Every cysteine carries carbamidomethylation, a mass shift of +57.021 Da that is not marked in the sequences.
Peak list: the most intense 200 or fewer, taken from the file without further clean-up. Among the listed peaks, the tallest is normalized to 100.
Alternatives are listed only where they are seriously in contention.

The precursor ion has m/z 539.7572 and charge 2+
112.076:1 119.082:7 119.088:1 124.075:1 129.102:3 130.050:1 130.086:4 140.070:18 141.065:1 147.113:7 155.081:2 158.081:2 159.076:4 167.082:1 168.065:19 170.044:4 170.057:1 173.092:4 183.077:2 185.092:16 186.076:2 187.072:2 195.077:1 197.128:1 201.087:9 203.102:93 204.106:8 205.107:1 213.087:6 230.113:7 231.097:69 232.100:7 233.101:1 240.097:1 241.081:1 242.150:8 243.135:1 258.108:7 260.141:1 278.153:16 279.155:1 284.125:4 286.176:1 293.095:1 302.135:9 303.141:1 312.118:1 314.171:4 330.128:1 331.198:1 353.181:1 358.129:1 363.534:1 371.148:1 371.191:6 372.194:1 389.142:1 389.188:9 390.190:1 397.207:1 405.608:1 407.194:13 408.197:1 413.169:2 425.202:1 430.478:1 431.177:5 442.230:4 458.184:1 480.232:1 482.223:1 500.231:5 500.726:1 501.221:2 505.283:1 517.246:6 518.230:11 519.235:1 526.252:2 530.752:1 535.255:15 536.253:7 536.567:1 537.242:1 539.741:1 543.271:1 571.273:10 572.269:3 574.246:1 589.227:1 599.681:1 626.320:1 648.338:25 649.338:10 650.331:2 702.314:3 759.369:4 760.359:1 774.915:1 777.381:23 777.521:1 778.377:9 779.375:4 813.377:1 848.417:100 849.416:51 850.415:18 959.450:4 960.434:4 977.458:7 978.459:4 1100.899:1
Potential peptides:
* TQ[Deamidated]AEIQEMK (confidence 0.99)
Mods: deamidation on Q2; Theoretical neutral mass: 1077.5012 Da; Mass error: -1.3 ppm; Share of listed intensity explained: 80%; Taxon: Homo sapiens; Residues whose order the peaks leave open: none
Fragment ions: y7 at 848.417; a2 at 203.102; b2 at 231.097; y7 M+1 at 849.416; y5 at 648.338; y6 at 777.381; y7 M+2 at 850.415; y2 at 278.153; y4 at 535.255; y3 at 407.194; y4-NH3 at 518.230; y5 M+1 at 649.338; y6++ at 389.188; b3 at 302.135; int Q[Deamidated]A at 201.087; int IQ at 242.150; a2 M+1 at 204.106; int QE at 258.108; y1 at 147.113; int QE-CO at 230.113; y8 at 977.458; b2 M+1 at 232.100; y4-H2O at 517.246; int EIQ at 371.191; b2-H2O at 213.087; b4 at 431.177; int EIQE at 500.231; y8-NH3 at 960.434; y1-NH3 at 130.086; int AEIQ at 442.230; int Q[Deamidated]A-CO at 173.092; y6-H2O at 759.369; b3-H2O at 284.125; y8 M+1 at 978.459; int AEI at 314.171; y8-H2O at 959.450; y1-H2O at 129.102; b4-H2O at 413.169; b5-H2O at 526.252; y3 M+1 at 408.197; int QE-H2O at 240.097; y4-NH3 M+1 at 519.235; y6-NH3 at 760.359; int Q[Deamidated]AE-H2O at 312.118; int Q[Deamidated]AE at 330.128; y8-H2O++ at 480.232; y2-H2O at 260.141; prec-H2O++ at 530.752; int EIQ-H2O at 353.181; int EI at 243.135; b3 M+1 at 303.141; int EIQ M+1 at 372.194; a2 M+2 at 205.107; y2 M+1 at 279.155

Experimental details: The sample derives from Homo sapiens. Proteins were subjected to digestion with trypsin. The experiment used HCD for fragmentation.